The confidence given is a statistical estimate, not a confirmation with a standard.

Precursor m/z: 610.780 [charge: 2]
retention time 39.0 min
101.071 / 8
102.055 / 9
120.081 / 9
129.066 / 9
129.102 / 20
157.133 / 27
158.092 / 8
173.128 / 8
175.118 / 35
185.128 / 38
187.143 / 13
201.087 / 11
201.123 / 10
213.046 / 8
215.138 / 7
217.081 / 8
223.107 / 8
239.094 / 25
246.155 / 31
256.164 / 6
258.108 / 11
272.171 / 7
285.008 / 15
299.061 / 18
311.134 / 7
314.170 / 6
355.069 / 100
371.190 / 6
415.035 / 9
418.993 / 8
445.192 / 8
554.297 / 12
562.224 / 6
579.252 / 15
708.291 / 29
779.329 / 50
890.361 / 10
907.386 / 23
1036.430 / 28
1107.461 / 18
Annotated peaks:
175.118  y1
246.155  y2
579.252  y4
708.291  y5
779.329  y6
907.386  y7
1036.430  y8
1107.461  y9
185.128  b2
314.170  b3
158.092  y1-NH3
562.224  y4-NH3
890.361  y7-NH3
445.192  y7-H2O²⁺
157.133  a2
201.087  internal AE
258.108  internal EQ
101.071  Q immonium
102.055  E immonium
Peptide candidates:
#1 LAEQAEW(diox)DAR	0.90
Modified residues: dioxidation on W7
Share of listed intensity explained: 54%
Neutral mass: 1219.545 Da

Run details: Proteins were cut into peptides with trypsin. MS instrument: Q Exactive HF.